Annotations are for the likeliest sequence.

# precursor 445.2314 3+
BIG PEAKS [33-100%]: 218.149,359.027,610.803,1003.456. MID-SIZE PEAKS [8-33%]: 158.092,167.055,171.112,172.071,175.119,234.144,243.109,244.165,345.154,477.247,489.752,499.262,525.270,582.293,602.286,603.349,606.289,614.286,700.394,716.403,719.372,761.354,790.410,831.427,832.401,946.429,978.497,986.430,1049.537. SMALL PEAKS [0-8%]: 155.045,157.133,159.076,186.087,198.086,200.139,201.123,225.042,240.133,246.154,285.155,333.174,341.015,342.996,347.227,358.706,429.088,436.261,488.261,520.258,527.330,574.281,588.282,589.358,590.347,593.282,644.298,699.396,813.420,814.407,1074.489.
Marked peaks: 218.149 y2, 333.174 y3, 716.403 y6, 358.706 y6++, 831.427 y7, 978.497 y8, 489.752 y8++, 1049.537 y9, 525.270 y9++, 582.293 y10++, 610.803 y11++, 171.112 b2, 285.155 b3, 200.139 y2-H2O, 201.123 y2-NH3, 813.420 y7-H2O, 814.407 y7-NH3, 602.286 y11-NH3++, 243.109 internal-GNA, 499.262 internal-DNRI
Proposed peptide: IGNAFDNRIDAK
Confidence: probable
Molecular formula: C57H92N18O19
Theoretical neutral mass: 1332.6786 Da
Precursor error: -4.7 ppm
Backbone bonds with an ion: 8 of 11
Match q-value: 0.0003
Observed mass: 1332.672 Da
Residues the ladder does not order: N7-I9, A11-K12

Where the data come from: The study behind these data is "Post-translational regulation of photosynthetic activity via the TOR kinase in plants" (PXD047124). The biological source of the sample is Nicotiana benthamiana. The sample: material: leaf; treatment: vehicle (DMSO). The sample was digested using trypsin. Fragment spectra were generated by HCD and measured on Q Exactive.